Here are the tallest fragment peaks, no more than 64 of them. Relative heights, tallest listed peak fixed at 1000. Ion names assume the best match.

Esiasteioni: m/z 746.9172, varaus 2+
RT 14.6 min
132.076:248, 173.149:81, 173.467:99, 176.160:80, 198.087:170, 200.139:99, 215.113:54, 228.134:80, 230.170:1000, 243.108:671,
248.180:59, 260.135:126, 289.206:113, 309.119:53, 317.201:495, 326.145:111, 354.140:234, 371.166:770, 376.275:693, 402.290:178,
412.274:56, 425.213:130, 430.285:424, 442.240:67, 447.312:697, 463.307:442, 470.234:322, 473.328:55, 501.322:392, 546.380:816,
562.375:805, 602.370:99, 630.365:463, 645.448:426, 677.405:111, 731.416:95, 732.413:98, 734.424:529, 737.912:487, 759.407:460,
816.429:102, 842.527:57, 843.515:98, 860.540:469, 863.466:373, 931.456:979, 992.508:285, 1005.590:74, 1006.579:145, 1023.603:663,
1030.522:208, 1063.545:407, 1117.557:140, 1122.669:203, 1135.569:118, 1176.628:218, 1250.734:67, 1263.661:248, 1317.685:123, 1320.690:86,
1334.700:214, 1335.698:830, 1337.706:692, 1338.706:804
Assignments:
230.170 tag ion
931.456 b7
562.375 y3
376.275 y1
734.424 y5
317.201 b1
737.912 precursor-H2O^2+
630.365 b4
759.407 b5
463.307 y2
430.285 b2
1063.545 y8
501.322 b3
863.466 y6
992.508 y7
1176.628 y9
1030.522 b8
402.290 a2
1117.557 b9
289.206 a1
677.405 y4
816.429 b6
602.370 a4
731.416 a5
412.274 b2-H2O
473.328 a3
Leading candidate: (tmt)-SLAEEGDVSK(tmt) (confident, 99%)
Modified residues: a TMT 6/10/11-plex tag on the N-terminus and a TMT 6/10/11-plex tag on K10
Elemental formula: C58[13C]8H111N13[15N]2O23
Calculated mass: 1491.8186 Da
Precursor error: +0.8 ppm
Explained intensity: 48%
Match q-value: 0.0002
Taxon: Chaetomium thermophilum
Neutral mass: 1491.820 Da

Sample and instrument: The biological material was derived from Thermochaetoides thermophila. The digest was prepared with trypsin. The mass spectrometer used was Q Exactive Plus, with HCD as the fragmentation method.